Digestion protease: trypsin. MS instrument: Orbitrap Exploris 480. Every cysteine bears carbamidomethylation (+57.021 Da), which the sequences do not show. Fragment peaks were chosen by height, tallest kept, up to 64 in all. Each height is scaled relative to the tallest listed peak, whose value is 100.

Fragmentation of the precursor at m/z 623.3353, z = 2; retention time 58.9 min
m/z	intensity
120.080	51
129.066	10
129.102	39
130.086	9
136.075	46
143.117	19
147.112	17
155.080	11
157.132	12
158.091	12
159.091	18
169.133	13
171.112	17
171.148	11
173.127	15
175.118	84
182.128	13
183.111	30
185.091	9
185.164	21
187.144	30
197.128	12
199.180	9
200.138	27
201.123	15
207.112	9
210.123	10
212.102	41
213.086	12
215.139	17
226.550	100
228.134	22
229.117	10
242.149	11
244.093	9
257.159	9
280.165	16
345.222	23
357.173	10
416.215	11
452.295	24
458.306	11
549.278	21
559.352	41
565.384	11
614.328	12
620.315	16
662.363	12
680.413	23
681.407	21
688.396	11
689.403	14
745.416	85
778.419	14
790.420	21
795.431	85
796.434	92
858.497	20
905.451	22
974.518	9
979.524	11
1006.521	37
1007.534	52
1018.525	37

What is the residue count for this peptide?
It has 10 residues.

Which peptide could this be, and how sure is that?
QVLDQLTLCR
Estimated confidence: confident, 99%

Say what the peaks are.
175.118 (y1); 1018.525 (y8); 200.138 (a2); 905.451 (y7); 228.134 (b2); 549.278 (y4); 790.420 (y6); 158.091 (y1-NH3); 662.363 (y5); 614.328 (p-H2O++); 210.123 (b2-H2O)
Probable co-eluting peptide: RPVVIDDPNLGETIAVR (3+), giving 345.222 (y3); 452.295 (b4); 458.306 (y4); 559.352 (y5); 688.396 (y6); 745.416 (y7); 795.431 (b7); 858.497 (y8); 1006.521 (b9)